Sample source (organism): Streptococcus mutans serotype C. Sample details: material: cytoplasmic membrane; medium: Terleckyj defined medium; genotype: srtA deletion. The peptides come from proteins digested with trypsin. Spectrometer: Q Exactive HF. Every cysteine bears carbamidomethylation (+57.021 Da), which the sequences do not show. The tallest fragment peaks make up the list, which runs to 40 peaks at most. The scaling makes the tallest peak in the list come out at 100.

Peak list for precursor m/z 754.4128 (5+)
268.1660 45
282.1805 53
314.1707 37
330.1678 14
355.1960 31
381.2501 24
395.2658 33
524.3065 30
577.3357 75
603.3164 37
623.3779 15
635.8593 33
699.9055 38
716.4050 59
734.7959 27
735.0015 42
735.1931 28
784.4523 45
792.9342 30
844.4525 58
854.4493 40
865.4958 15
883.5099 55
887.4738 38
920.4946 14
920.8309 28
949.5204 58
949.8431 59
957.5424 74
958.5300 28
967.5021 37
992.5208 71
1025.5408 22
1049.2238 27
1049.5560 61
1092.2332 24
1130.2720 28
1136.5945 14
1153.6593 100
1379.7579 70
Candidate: VPAILEAVESVVGRPAFVSFDADKLEGSLTRLPER
Probability: 90%
Formula: C169H275N45O52 | Calculated mass: 3767.0258 Da | Precursor mass error: +0.5 ppm | Explained intensity: 47% | Bonds covered: 14 of 34 | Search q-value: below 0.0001 | Protein match: Small ribosomal subunit protein uS4 (rpsD, P59133) | Position in protein: 149-183 | Precursor neutral mass: 3767.028 Da | Residues the ladder does not order: V1-A3, G13-V18, S19-D21, A22-D23, L25-R35
Marked peaks:
268.1660 45 b3
282.1805 53 int. PAI
314.1707 37 int. LEA
330.1678 14 n/a
355.1960 31 n/a
381.2501 24 b4
395.2658 33 int. PAIL
524.3065 30 int. PAILE
577.3357 75 n/a
603.3164 37 n/a
623.3779 15 b6
635.8593 33 y11++
699.9055 38 y12++
716.4050 59 n/a
734.7959 27 n/a
735.0015 42 n/a
735.1931 28 n/a
784.4523 45 n/a
792.9342 30 y14++
844.4525 58 n/a
854.4493 40 y23+++
865.4958 15 n/a
883.5099 55 n/a
887.4738 38 y24+++
920.4946 14 y25+++
920.8309 28 y25+++ 13C
949.5204 58 y26+++
949.8431 59 n/a
957.5424 74 n/a
958.5300 28 n/a
967.5021 37 y17++
992.5208 71 y27+++
1025.5408 22 y28+++
1049.2238 27 y29+++
1049.5560 61 y29+++ 13C
1092.2332 24 y30+++
1130.2720 28 n/a
1136.5945 14 n/a
1153.6593 100 n/a
1379.7579 70 n/a
Looks chimeric with: VILESIEVPEPVIQLMVEPK (3+, m/z 754.76): y5 603.3164, y7 844.4525, b8 883.5099, y8 957.5424, y10 1153.6593, y12 1379.7579